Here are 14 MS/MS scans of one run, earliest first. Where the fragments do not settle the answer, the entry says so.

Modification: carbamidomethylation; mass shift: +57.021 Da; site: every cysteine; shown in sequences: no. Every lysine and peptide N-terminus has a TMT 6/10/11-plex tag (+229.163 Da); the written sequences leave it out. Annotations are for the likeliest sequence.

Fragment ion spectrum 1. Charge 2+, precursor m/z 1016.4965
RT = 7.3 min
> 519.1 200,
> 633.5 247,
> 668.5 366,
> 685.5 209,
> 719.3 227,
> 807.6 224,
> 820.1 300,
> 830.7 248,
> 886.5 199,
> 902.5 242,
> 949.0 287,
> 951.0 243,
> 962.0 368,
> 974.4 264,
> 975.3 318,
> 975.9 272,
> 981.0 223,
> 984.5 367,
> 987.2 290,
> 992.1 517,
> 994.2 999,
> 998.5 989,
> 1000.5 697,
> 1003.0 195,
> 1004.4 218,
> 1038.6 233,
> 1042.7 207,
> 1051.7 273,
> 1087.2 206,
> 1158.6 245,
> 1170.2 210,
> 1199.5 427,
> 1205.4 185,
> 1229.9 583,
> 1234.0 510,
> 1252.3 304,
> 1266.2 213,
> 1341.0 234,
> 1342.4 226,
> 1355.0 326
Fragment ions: none
Likeliest peptide: unknown

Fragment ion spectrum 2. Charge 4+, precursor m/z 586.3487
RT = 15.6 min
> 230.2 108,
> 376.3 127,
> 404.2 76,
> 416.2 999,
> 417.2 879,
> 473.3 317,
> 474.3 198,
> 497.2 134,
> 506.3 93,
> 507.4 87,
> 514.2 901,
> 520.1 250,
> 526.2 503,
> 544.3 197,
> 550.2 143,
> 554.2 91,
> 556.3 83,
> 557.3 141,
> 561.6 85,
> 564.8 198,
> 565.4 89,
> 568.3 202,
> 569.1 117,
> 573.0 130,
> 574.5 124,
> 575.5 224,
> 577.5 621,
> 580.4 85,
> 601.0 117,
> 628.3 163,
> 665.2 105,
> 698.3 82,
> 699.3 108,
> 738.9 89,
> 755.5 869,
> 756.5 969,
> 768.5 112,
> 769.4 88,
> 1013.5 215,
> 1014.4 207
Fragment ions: none
Likeliest peptide: no reliable match

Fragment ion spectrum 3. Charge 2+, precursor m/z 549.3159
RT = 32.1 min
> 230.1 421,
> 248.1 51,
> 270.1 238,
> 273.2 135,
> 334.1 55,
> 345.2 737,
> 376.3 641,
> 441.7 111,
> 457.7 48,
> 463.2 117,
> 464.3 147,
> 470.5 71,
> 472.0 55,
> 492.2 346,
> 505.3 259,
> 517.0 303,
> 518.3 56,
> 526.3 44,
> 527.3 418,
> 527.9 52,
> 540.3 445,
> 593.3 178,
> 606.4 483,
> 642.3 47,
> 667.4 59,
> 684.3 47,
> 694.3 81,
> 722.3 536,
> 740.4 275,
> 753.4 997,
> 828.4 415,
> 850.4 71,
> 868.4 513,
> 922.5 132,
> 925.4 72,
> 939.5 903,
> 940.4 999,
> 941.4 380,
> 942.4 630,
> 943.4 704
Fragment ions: none
Likeliest peptide: no peptide assigned

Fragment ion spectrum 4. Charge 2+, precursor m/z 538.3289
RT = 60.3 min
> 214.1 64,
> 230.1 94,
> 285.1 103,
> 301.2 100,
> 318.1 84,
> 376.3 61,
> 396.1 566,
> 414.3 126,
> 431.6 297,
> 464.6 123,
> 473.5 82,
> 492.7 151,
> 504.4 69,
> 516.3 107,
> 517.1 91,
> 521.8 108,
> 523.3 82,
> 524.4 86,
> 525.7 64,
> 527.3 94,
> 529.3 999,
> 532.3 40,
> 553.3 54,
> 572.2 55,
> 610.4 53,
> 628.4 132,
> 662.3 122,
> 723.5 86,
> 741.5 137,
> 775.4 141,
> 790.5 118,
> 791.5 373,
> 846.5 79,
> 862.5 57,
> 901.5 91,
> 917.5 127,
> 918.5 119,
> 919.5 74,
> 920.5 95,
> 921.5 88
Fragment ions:
301.2	b1
318.1	y2-NH3
396.1	b2-H2O
414.3	b2
527.3	b3
529.3	p-H2O^2
532.3	y4-NH3
610.4	b4-H2O
628.4	b4
662.3	y5
723.5	b5-H2O
741.5	b5
775.4	y6
901.5	b6
Likeliest peptide: AIITICR, 0.90

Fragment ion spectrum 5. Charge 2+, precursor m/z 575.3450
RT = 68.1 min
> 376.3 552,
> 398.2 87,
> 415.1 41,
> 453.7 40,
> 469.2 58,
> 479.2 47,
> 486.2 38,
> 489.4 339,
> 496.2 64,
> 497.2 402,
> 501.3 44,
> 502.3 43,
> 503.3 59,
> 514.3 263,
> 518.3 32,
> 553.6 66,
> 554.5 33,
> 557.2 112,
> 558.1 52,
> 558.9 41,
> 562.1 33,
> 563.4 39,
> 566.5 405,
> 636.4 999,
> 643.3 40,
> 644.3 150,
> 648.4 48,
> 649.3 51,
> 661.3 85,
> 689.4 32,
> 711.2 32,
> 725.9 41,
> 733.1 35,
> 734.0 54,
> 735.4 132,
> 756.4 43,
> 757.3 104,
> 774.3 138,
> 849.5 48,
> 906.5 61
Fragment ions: none
Likeliest peptide: unidentified

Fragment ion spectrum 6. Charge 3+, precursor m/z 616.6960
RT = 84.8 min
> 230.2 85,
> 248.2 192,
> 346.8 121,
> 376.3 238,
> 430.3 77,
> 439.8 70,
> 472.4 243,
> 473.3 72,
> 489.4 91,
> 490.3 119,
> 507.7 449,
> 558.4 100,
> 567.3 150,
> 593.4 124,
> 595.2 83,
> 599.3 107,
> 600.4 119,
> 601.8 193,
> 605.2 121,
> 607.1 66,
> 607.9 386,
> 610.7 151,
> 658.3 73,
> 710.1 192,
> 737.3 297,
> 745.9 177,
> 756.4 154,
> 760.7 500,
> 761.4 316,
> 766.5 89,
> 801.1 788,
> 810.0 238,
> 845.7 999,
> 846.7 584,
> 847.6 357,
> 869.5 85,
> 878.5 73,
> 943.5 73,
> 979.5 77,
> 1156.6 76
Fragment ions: none
Likeliest peptide: unidentified

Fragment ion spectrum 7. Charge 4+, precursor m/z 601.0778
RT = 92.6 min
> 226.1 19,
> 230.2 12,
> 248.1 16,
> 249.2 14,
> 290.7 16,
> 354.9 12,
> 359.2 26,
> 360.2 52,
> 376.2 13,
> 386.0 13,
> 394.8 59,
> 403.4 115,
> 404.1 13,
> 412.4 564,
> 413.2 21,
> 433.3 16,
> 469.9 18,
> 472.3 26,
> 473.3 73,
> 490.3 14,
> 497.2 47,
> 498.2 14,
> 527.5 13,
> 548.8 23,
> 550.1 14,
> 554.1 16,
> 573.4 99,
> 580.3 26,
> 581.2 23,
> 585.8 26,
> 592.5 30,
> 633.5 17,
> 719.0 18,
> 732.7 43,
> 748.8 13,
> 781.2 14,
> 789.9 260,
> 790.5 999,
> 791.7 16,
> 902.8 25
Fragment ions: none
Likeliest peptide: no confident match

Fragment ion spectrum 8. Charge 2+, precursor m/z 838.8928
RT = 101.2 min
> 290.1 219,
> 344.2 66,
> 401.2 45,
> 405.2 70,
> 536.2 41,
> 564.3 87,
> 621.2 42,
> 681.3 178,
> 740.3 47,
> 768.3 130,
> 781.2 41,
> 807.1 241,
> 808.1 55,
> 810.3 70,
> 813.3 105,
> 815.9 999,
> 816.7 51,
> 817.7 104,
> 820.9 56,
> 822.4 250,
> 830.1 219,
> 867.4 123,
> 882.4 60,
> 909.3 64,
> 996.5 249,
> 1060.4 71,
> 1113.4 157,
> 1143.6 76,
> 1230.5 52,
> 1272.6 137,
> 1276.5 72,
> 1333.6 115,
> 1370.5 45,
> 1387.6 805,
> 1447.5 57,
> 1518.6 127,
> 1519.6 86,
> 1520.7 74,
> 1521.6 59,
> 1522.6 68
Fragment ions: none
Likeliest peptide: unknown

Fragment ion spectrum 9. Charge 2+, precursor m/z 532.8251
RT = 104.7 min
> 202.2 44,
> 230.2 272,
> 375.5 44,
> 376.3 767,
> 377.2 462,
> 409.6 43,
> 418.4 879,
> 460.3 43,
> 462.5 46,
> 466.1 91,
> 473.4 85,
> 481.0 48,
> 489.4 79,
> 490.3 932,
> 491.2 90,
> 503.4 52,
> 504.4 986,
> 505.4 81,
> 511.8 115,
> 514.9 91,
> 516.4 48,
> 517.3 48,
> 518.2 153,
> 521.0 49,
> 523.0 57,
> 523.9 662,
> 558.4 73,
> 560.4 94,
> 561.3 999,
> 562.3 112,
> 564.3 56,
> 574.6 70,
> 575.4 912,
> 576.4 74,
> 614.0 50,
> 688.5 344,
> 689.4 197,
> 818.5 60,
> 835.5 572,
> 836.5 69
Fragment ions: none
Likeliest peptide: unassigned

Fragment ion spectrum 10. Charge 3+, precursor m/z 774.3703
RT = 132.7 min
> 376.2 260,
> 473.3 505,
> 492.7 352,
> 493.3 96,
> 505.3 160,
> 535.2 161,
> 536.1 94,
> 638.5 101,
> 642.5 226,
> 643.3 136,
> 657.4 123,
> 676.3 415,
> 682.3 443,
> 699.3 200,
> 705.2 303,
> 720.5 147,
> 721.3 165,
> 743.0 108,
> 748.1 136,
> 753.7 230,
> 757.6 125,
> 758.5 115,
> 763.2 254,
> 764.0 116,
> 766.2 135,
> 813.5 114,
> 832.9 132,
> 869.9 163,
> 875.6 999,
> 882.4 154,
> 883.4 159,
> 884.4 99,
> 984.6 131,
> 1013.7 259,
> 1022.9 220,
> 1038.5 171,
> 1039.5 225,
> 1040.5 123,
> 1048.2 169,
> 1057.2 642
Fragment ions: none
Likeliest peptide: unassigned

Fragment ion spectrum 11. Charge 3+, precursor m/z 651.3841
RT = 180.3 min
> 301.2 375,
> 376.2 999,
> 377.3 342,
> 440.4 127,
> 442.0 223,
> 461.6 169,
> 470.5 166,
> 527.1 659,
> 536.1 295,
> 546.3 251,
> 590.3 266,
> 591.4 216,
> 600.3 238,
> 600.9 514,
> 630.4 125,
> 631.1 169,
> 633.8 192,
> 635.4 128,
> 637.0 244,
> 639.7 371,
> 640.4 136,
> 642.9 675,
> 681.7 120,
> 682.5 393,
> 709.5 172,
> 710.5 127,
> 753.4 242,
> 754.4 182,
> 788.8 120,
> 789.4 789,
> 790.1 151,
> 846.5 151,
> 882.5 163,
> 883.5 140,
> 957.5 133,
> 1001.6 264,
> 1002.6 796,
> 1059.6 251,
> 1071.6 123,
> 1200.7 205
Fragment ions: none
Likeliest peptide: no reliable match

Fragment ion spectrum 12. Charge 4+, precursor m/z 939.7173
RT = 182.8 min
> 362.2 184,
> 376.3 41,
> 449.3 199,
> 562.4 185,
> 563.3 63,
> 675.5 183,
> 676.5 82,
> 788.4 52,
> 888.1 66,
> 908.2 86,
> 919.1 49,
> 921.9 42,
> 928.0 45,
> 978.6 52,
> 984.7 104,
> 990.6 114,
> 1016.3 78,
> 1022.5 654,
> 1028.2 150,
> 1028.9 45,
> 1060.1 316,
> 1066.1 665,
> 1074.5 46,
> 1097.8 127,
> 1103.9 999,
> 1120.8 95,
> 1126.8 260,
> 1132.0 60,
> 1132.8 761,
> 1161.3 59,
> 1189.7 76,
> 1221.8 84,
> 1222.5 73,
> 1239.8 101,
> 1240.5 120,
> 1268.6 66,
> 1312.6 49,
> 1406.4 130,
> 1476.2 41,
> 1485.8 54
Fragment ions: none
Likeliest peptide: unidentified

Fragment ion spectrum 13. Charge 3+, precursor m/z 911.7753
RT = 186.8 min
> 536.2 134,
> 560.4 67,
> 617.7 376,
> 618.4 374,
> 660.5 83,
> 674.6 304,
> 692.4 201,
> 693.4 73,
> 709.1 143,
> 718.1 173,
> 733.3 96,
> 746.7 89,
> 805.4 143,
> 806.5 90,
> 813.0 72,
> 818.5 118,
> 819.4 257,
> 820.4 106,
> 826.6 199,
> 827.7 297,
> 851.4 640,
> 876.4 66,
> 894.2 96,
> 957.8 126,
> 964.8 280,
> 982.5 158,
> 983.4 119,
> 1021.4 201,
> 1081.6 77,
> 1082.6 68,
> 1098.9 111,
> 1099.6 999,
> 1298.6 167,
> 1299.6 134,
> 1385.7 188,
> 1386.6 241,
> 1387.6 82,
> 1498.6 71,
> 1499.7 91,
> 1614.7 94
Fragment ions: none
Likeliest peptide: unknown

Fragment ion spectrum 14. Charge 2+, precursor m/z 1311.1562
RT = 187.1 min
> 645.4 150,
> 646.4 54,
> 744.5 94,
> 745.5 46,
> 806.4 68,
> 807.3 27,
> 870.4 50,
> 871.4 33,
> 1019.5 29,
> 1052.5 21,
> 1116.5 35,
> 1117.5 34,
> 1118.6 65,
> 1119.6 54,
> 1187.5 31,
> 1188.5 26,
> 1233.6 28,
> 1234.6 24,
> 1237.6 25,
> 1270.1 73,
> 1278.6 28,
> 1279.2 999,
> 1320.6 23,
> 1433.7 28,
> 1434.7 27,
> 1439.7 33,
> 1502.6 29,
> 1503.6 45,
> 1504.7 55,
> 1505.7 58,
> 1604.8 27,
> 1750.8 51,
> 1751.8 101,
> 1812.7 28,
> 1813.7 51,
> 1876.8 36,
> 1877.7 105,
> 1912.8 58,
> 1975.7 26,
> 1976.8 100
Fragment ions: none
Likeliest peptide: not identified

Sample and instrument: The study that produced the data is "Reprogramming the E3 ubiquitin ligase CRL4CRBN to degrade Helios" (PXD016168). The sample was sourced from Homo sapiens. Conditions of this sample: run type: fraction series; strain: Jurkat; material: cells; health: T-cell acute lymphoblastic leukemia cell line; time: 4 hours; tmt channels: vehicle (DMSO) x3, ALV1 1 µM, ALV2 1 µM; fraction: 5. For digestion, trypsin was used. Fragmentation: CID; instrument: Orbitrap Fusion Lumos. Fragments were measured at unit resolution, so match them within 0.5 m/z.